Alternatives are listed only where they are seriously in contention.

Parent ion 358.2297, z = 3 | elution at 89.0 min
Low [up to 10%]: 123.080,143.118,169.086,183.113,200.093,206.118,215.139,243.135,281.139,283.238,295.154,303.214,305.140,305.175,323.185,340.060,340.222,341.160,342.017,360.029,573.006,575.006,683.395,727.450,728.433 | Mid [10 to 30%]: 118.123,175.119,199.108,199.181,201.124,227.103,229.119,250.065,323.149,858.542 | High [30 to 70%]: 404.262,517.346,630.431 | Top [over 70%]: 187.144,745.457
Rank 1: TIIDILTKR 99%
Formula: C48H89N13O14
Calculated mass: 1071.6652 Da
Mass error: +1.9 ppm
Explained intensity: 66%
Cleavages seen: 7 of 8
Source protein: Annexin A1 (ANXA1, P04083)
Residues: 64-72
Fragment assignments: y1 = 175.119, a2 = 187.144, internal ID-CO = 201.124, b2 = 215.139, internal ID = 229.119, y2 = 303.214, y3 = 404.262, y4 = 517.346, y5 = 630.431, y6-H2O = 727.450, y6-NH3 = 728.433, y6 = 745.457, y7 = 858.542

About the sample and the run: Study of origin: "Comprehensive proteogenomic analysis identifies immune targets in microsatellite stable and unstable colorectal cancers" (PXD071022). Sample origin: Homo sapiens. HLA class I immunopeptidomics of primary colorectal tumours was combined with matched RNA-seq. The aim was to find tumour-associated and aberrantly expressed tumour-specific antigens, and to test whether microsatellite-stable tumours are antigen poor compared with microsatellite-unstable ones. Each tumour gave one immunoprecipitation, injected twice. The sample: material: primary tumor tissue (colon); clinical group: colorectal adenocarcinoma; extract: HLA class I peptides (W6/32 immunoprecipitation). The peptides were analyzed without enzymatic digestion. Instrument of acquisition: Orbitrap Ascend.